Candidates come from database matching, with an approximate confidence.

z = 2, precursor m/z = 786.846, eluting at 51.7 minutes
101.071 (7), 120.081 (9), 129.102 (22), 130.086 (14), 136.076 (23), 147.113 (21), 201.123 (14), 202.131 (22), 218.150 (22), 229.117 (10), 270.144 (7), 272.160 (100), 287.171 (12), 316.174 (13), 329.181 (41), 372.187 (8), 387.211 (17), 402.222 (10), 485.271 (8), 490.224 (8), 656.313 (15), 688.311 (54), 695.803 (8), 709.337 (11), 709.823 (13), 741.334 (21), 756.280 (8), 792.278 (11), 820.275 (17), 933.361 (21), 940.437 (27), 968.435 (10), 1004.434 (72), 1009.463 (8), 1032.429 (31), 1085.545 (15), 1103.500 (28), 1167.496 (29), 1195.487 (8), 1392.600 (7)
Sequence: EASFEYLQN(deam)EGER 30%; else other 70%
Observed mass: 1571.677 Da
Peak annotations:
490.224: y4
1009.463: y8
968.435: b8
1195.487: b10-NH3
940.437: a8
101.071: immonium Q
120.081: immonium F
136.076: immonium Y

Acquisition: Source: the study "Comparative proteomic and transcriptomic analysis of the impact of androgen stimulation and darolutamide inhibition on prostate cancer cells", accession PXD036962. Species: Homo sapiens. Recorded for this sample: strain: VCaP; material: prostate cancer cell line. Proteins were cut into peptides with trypsin. The fragmentation method was HCD, and the measurements were made on Q Exactive Plus.